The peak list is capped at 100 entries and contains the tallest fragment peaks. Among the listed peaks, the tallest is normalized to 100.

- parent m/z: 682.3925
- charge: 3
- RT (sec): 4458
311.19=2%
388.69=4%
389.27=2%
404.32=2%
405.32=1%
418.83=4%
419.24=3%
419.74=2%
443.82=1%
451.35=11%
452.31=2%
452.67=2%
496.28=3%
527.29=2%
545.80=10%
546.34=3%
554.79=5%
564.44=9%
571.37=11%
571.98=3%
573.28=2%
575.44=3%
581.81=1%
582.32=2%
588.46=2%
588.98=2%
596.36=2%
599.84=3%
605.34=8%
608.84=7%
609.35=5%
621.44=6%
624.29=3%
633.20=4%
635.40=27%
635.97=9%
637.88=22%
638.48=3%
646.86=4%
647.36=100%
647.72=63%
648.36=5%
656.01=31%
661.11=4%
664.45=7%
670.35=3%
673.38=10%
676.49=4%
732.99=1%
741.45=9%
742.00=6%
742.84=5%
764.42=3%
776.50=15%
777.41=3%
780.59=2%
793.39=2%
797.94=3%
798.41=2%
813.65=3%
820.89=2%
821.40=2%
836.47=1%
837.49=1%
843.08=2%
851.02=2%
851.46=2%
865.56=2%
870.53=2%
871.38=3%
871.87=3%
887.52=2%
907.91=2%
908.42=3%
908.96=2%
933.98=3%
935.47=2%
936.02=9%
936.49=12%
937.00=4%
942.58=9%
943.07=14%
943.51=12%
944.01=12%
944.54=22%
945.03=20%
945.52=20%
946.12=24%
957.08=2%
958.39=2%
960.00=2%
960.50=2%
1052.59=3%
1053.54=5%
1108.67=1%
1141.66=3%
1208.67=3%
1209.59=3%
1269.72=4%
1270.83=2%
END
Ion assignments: 451.35 [y1 +K[+304.2071]]; 564.44 [y2 +L]; 776.50 [y4 +PD]; 1141.66 [b7]; 571.37 [b7(2+)]; 1269.72 [b8 +Q]; 635.40 [b8(2+)]; 741.45 [b10(2+) +PD]; 797.94 [b11(2+) +L]; 887.52 [y5-NH3]; 452.31 [y1 iso1]; 777.41 [y4 iso1]; 1270.83 [b8 iso1]
Candidate: [+304.2071]-RVFASFEQPDLK[+304.2071] (confidence 0.90)
Modified residues: a TMTpro tag on the N-terminus and a TMTpro tag on K12
Precursor error: -2.2 ppm
Cleavages seen: 4 of 11
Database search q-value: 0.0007
Observed mass: 2044.156 Da

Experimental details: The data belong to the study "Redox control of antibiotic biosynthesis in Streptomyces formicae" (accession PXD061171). organism=Streptomyces formicae. Recorded for this sample: material: whole-cell biomass; medium: SFM agar; time: 5 days growth. The proteins had been digested by trypsin. For these measurements the instrument was Orbitrap Eclipse and fragmentation was done by CID. Expect fragment mass errors of up to 0.5 m/z.